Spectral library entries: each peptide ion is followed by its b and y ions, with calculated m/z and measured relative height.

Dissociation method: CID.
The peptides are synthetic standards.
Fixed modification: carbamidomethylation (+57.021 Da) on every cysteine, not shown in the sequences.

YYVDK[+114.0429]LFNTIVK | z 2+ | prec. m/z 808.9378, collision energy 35
246.181	7	y2
327.134	43	b2
359.265	7	y3
426.202	9	b3
460.313	19	y4
538.827	19	y8^2
541.229	14	b4
574.356	42	y5
579.285	2	b8^2
596.340	17	y9^2
629.809	2	b9^2
645.874	90	y10^2
686.351	2	b10^2
721.424	100	y6
727.406	19	y11^2
735.885	2	b11^2
783.367	34	b5
834.508	76	y7
896.451	52	b6
1043.520	32	b7
1076.646	48	y8
1157.563	18	b8
1191.673	77	y9
1258.610	7	b9
1290.742	35	y10
1371.694	21	b10
1453.805	5	y11
1470.763	25	b11

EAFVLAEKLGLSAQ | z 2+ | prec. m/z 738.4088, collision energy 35
218.114	5	y2
305.146	32	y3
348.155	12	b3
358.719	2	y7^2
418.230	25	y4
423.240	1	y8^2
444.745	3	b8^2
447.224	16	b4
458.759	1	y9^2
475.251	25	y5
501.287	1	b9^2
515.301	7	y10^2
529.798	1	b10^2
560.308	34	b5
564.835	3	y11^2
586.340	8	b11^2
588.335	34	y6
629.856	9	b12^2
631.345	38	b6
638.369	10	y12^2
665.374	17	b13^2
673.888	11	y13^2
716.430	65	y7
760.388	34	b7
845.473	64	y8
888.483	22	b8
916.510	90	y9
1001.567	55	b9
1029.594	54	y10
1058.588	53	b10
1128.662	9	y11
1171.672	100	b11
1258.704	22	b12
1275.731	1	y12
1329.741	31	b13

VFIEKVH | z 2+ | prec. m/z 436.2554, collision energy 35
156.077	6	y1
247.144	39	b2
255.145	3	y2
313.187	15	y5^2
360.228	5	b3
383.240	9	y3
386.721	39	y6^2
489.271	3	b4
512.283	31	y4
617.366	2	b5
625.367	100	y5
716.434	8	b6
772.435	6	y6

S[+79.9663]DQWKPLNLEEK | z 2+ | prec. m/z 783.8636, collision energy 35
276.155	8	y2
283.033	1	b2
373.208	2	y6^2
405.198	3	y3
411.091	8	b3
468.205	1	b7^2
518.282	6	y4
525.226	6	b8^2
578.822	13	y9^2
581.768	5	b9^2
597.170	20	b4
632.325	6	y5
642.851	46	y10^2
646.290	1	b10^2
700.364	26	y11^2
710.811	4	b11^2
745.409	8	y6
842.462	100	y7
935.402	2	b7
970.557	20	y8
1049.445	2	b8
1156.636	23	y9
1162.529	3	b9
1291.572	8	b10
1420.614	3	b11

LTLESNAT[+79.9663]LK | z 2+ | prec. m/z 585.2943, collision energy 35
215.139	32	b2
260.197	18	y2
313.649	5	y5^2
328.223	12	b3
357.165	22	y6^2
421.686	7	y7^2
441.211	39	y3
457.266	61	b4
478.228	65	y8^2
512.248	23	y4
528.752	56	y9^2
544.298	13	b5
626.291	15	y5
658.341	2	b6
713.323	62	y6
729.378	30	b7
842.366	36	y7
910.392	8	b8
955.450	100	y8
1023.476	16	b9
1056.497	11	y9

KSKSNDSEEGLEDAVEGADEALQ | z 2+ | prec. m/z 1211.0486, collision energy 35
460.240	2	y4
545.304	2	b5
575.267	1	y5
660.331	17	b6
703.326	7	y7
747.363	3	b7
795.368	2	b15^2
832.368	15	y8
859.889	4	b16^2
876.406	12	b8
888.400	1	b17^2
923.919	3	b18^2
931.437	7	y9
981.432	20	b19^2
1002.474	12	y10
1005.448	27	b9
1045.953	11	b20^2
1062.470	6	b10
1081.472	30	b21^2
1103.485	2	y21^2
1117.501	5	y11
1138.014	100	b22^2
1147.001	8	y22^2
1175.554	27	b11
1246.543	5	y12
1304.596	25	b12
1359.627	2	y13
1416.649	10	y14
1419.623	47	b13
1490.661	19	b14
1545.692	5	y15
1589.729	43	b15
1674.734	2	y16
1718.771	34	b16
1761.766	12	y17
1775.793	5	b17
1846.830	11	b18
1961.857	12	b19